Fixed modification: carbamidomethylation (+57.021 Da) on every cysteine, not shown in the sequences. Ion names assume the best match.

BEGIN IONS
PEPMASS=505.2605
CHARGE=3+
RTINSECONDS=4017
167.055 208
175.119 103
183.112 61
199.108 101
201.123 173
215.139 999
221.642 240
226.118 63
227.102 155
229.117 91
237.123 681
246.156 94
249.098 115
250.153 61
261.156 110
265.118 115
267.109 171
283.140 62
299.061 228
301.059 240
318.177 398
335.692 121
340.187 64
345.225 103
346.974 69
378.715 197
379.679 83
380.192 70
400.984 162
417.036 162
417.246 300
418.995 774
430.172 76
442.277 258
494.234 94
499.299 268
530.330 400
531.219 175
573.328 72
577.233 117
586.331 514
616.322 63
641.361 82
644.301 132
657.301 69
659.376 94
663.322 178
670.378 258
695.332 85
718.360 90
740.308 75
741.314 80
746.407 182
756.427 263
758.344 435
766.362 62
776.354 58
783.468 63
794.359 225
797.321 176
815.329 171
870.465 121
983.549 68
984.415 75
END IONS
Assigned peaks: {"y2": 261.16, "y3": 318.18, "y4": 417.25, "y5": 530.33, "y6": 659.38, "y7": 756.43, "y7^2": 378.72, "y8": 870.47, "y9": 983.55, "b2": 265.12, "b4": 531.22, "b5": 644.30, "b6": 758.34, "b6^2": 379.68, "y6-18": 641.36, "y11-18^2": 616.32, "b6-17": 741.31, "a2": 237.12, "int. PEL": 340.19, "int. EHI": 380.19, "int. YEH": 430.17, "int. EHIN": 494.23}
Leading candidate: TYEHINPELVGNK (confidence 99%)
Chemical formula: C67H104N18O22; Error: +1.6 ppm; Share of listed intensity explained: 35%; Bond coverage: 9 of 12; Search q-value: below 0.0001; Neutral mass: 1512.760 Da; Stretches of unproven order: T1-Y2, E3-H4, N12-K13
Another precursor seems to contribute: EDVHNYGLSGPVAR [z=3] - y1 175.12, y2 246.16, y3 345.23, y4 442.28, y5 499.30, y6 586.33, b7 815.33

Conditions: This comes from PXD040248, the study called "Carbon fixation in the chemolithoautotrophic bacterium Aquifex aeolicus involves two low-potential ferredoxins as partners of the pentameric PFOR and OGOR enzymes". The sample was prepared from Aquifex aeolicus. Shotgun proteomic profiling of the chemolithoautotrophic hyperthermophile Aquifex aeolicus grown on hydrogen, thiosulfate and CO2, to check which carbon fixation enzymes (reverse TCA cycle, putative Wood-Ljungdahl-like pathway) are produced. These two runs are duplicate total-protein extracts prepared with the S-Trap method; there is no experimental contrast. Recorded for this sample: strain: VF5; material: cells; medium: SME mineral medium with thiosulfate under H2/CO2; time: late exponential phase; extract: total protein extract (5% SDS), S-Trap digestion. Protein cleavage by trypsin. Instrument = Q Exactive; fragmentation = HCD.